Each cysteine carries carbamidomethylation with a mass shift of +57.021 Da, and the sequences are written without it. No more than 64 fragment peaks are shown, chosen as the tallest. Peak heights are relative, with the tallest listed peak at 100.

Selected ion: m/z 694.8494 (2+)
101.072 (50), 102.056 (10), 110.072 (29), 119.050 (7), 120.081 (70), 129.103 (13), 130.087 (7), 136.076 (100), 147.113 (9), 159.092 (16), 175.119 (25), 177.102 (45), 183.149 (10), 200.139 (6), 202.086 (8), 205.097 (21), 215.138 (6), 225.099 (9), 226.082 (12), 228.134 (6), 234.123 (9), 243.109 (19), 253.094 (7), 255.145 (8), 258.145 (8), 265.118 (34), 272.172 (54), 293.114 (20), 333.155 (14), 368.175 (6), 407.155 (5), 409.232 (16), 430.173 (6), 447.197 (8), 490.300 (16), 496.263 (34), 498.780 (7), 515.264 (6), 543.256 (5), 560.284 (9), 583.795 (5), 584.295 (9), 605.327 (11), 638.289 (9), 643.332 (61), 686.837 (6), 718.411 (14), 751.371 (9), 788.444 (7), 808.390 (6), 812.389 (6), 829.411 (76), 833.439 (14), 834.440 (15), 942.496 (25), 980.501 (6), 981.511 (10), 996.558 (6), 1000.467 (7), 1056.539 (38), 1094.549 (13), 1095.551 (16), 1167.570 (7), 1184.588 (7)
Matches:
* GFQNLWFSHPR | 0.99
Elemental formula: C66H89N19O15 | Calculated mass: 1387.6786 Da | Precursor error: +4.1 ppm | Intensity explained: 60% | Bonds covered: 9 of 10 | Order not fixed by the main ion series: G1-F2
Ions assigned: 175.119: y1 | 272.172: y2 | 409.232: y3 | 496.263: y4 | 643.332: y5 | 829.411: y6 | 942.496: y7 | 1056.539: y8 | 1184.588: y9 | 205.097: b2 | 333.155: b3 | 447.197: b4 | 560.284: b5 | 255.145: y2-NH3 | 812.389: y6-NH3 | 1167.570: y9-NH3 | 583.795: y9-H2O++ | 584.295: y9-NH3++ | 430.173: b4-NH3 | 543.256: b5-NH3 | 177.102: a2 | 200.139: NL-CO internal | 225.099: SH internal | 228.134: NL internal | 243.109: QN internal | 101.072: imm(Q) | 110.072: imm(H) | 120.081: imm(F) | 159.092: imm(W)

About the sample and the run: The proteins underwent trypsin digestion. These are HCD spectra.